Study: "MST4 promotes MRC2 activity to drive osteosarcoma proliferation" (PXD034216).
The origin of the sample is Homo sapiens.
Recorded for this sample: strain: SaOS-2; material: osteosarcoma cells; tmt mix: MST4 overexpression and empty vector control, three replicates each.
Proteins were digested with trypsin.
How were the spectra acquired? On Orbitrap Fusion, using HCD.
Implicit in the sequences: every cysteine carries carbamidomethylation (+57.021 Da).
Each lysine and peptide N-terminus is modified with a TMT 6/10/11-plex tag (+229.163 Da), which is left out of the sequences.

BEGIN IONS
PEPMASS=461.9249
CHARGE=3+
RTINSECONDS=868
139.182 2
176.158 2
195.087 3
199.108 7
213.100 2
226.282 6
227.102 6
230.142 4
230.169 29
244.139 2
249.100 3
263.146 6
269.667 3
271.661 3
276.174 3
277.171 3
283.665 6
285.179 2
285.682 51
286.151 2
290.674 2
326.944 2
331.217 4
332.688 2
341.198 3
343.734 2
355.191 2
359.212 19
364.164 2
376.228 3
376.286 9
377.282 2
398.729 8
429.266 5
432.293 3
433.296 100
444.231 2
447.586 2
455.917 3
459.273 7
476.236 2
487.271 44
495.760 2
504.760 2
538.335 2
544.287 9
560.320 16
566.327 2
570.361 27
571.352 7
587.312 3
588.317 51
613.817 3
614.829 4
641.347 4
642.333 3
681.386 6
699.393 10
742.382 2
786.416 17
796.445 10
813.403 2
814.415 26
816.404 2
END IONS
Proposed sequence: EQTPEHGK (prob. 0.99)
Mods: only the fixed ones
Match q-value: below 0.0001
Protein match: Ribosomal L1 domain-containing protein 1 (RSL1D1, O76021)
Residues the ladder does not order: G7-K8
Fragment annotation:
HG internal	195.087
TP internal	199.108
PE internal	227.102
whole tag	230.169
y(3)-NH3²⁺	277.171
y(3)²⁺	285.682
a(1)	331.217
y(4)-H2O²⁺	341.198
b(1)	359.212
y(5)²⁺	398.729
y(2)	433.296
p-H2O³⁺	455.917
a(2)	459.273
b(6)²⁺	476.236
b(2)	487.271
a(3)	560.320
y(3)	570.361
b(3)	588.317
y(4)-H2O	681.386
y(4)	699.393
a(5)	786.416
y(5)	796.445
b(5)	814.415